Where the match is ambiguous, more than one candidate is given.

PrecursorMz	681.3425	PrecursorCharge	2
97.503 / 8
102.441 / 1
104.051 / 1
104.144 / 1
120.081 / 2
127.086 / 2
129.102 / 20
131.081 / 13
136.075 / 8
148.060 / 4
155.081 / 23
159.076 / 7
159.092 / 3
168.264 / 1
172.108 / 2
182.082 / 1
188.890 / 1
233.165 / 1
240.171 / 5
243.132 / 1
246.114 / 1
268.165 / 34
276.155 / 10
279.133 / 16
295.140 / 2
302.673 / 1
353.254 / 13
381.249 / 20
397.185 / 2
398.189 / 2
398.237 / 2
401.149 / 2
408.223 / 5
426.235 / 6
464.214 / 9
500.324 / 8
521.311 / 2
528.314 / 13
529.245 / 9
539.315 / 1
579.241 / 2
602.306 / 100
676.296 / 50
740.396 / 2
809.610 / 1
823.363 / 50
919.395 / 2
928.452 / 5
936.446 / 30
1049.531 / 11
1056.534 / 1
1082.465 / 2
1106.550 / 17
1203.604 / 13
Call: SAPGLIFPDGMKE (very strong)
Chemical formula: C61H96N14O19S
Bonds covered: 10 of 12
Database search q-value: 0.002
Peak assignments: 148.060 (y1), 276.155 (y2), 464.214 (y4), 579.241 (y5), 676.296 (y6), 823.363 (y7), 936.446 (y8), 1049.531 (y9), 1106.550 (y10), 1203.604 (y11), 602.306 (y11++), 159.076 (b2), 426.235 (b5), 539.315 (b6), 295.140 (b4-H2O), 408.223 (b5-H2O), 521.311 (b6-H2O), 131.081 (a2), 398.237 (a5), 127.086 (int PG-CO), 155.081 (int PG), 268.165 (int PGL), 381.249 (int PGLI), 401.149 (int PDGM), 528.314 (int PGLIF), 529.245 (int PDGMK), 104.051 (M immonium), 120.081 (F immonium)

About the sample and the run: The method of fragmentation was HCD.